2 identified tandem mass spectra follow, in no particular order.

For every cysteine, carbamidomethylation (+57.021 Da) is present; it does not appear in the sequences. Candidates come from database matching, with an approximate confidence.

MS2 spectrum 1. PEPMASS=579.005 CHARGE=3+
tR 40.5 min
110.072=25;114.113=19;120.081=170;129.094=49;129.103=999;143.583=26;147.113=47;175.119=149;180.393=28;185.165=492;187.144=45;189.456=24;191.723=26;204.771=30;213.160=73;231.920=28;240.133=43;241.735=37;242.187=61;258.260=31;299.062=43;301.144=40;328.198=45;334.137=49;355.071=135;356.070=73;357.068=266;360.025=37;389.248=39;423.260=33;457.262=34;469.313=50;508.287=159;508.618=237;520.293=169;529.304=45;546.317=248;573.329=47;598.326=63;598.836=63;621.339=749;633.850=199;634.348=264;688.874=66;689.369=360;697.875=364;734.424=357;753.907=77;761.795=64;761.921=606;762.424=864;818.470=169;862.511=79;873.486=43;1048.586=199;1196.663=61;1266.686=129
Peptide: VLKQAFGEKITMTIR (99%)
Chemical formula: C78H135N21O21S
Calculated monoisotopic mass: 1733.9862 Da
Intensity explained: 70%
Neutral mass: 1733.993 Da
Peak identities: 762.424 y13^2+ M+1, 621.339 y5, 761.921 y13^2+, 185.165 a2, 697.875 y12^2+, 689.369 y12-NH3^2+, 734.424 y6, 634.348 y11^2+ M+1, 508.618 y13^3+ M+1, 633.850 y11^2+, 1048.586 y9, 120.081 immonium F, 818.470 y14^2+, 520.293 y4, 508.287 y13^3+, 175.119 y1, 1266.686 y11, 862.511 y7, 213.160 b2, 688.874 y12-H2O^2+, 598.326 y10^2+, 242.187 internal LK, 469.313 b4, 334.137 internal FGE, 573.329 precursor-NH3^3+, 328.198 internal KQA, 873.486 b8, 389.248 y3

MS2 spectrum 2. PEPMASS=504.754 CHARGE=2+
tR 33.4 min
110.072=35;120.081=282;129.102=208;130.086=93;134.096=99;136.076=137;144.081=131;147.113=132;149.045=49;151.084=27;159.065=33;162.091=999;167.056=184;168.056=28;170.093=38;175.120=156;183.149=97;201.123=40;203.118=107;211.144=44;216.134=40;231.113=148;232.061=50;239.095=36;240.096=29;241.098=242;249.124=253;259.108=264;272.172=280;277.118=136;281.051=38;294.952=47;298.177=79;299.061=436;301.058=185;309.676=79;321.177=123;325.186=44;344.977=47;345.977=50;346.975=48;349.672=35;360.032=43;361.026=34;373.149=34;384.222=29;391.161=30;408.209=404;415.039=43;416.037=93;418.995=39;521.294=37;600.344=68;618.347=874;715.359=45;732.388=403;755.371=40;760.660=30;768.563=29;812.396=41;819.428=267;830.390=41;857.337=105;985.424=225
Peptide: [Acetyl]-FSNPISSSK (99%)
Chemical formula: C44H69N11O16
Calculated monoisotopic mass: 1007.4924 Da
Intensity explained: 58%
Neutral mass: 1007.493 Da
Peak identities: 162.091 a1, 618.347 y6, 408.209 y4, 732.388 y7, 120.081 immonium F, 819.428 y8, 259.108 b2-H2O, 249.124 a2, 129.102 y1-H2O, 277.118 b2, 147.113 y1, 321.177 y3, 183.149 internal PI-CO, 130.086 y1-NH3, 298.177 internal PIS, 309.676 y6^2+, 715.359 y7-NH3, 211.144 internal PI, 325.186 internal NPI, 216.134 y2-H2O, 201.123 internal IS, 521.294 y5, 373.149 b3-H2O, 391.161 b3

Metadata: Biological source: Homo sapiens. Proteins were subjected to digestion with trypsin. The method of fragmentation was HCD.